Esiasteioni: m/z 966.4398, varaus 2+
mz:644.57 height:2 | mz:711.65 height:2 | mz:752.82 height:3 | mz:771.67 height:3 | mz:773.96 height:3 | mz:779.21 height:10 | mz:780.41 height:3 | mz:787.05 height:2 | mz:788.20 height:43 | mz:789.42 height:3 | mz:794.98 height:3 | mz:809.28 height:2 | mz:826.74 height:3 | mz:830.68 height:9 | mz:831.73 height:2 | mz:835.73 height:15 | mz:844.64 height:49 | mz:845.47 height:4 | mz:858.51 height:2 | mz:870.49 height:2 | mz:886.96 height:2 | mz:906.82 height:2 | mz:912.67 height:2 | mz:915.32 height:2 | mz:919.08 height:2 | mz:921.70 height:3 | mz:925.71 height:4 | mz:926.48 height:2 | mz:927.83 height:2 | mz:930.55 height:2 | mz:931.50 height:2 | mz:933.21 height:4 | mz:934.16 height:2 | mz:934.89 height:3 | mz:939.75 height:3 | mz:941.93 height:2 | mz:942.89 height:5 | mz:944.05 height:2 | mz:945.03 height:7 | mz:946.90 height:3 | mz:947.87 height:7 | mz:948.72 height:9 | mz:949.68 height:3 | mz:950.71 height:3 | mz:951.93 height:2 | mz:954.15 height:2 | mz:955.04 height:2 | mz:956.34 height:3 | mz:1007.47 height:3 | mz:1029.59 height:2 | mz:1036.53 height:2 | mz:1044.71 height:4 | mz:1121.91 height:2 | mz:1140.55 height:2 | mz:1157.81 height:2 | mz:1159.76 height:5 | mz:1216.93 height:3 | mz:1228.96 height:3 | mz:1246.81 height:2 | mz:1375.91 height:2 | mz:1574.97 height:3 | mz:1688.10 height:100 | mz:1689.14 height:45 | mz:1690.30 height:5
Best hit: TQIEDDKDVDSEQAIPE (prob. 99%)
Calculated monoisotopic mass: 1930.8644 Da
Mass error: +0.4 ppm
Assignments: b14-H2O 2+ (779.21); b14 2+ (788.20); b7 (830.68); b7 iso1 (831.73); b15-H2O 2+ (835.73); b15 2+ (844.64); b9 (1044.71); b10 (1159.76); b11 (1246.81); b12 (1375.91); b14 (1574.97); b15 (1688.10); b15 iso1 (1689.14)

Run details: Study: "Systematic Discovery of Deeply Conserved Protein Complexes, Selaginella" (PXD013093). The sample was obtained from Selaginella moellendorffii. Experimental condition: run type: fraction series; material: green tissue; extract: native protein extract, size exclusion chromatography; fraction: SEC fraction 20. Protein digestion was performed with trypsin. Mass spectrometer: Orbitrap Fusion Lumos. Fragments were measured at unit resolution, so match them within 0.5 m/z.